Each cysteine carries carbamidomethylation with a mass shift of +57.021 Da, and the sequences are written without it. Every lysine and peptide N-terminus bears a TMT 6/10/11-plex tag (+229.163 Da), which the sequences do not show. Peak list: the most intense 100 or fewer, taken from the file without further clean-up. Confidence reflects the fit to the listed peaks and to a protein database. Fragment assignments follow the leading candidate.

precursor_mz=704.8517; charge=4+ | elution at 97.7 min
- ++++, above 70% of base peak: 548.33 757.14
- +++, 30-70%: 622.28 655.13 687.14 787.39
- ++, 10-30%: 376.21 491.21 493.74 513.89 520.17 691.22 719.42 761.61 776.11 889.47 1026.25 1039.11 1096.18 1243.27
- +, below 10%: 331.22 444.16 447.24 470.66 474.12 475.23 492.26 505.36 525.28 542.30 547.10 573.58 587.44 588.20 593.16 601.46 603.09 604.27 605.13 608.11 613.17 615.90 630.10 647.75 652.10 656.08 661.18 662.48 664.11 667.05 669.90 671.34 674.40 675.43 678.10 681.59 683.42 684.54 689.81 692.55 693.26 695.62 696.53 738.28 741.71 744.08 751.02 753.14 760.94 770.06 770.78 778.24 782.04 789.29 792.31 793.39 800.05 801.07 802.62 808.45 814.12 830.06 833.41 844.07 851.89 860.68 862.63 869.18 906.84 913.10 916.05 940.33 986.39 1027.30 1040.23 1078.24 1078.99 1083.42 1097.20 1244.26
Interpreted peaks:
- 548.33: y3
- 787.39: y12^2
- 622.28: b9^2
- 889.47: y6
- 493.74: y7^2
- 491.21: y2
- 520.17: b7^2
- 1096.18: b8
- 1243.27: b9
- 376.21: y1
- 940.33: b6
- 661.18: y4
- 1244.26: b9 13C
- 1097.20: b8 13C
- 986.39: y7
- 492.26: y2 13C
Candidates, best first:
1. EMYDDGVGFPFQSQPDLIGDK, probability 99%
Chemical formula: C121[13C]8H192N26[15N]2O40S; Precursor mass error: -0.1 ppm; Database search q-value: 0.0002; Protein's organism: Mus musculus; Precursor neutral mass: 2815.378 Da

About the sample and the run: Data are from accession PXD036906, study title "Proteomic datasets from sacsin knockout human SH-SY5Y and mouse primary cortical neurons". The biological source of the sample is Mus musculus. Digestion enzyme: trypsin. Fragmentation: CID. The fragment scans are low resolution (about ±0.5 m/z).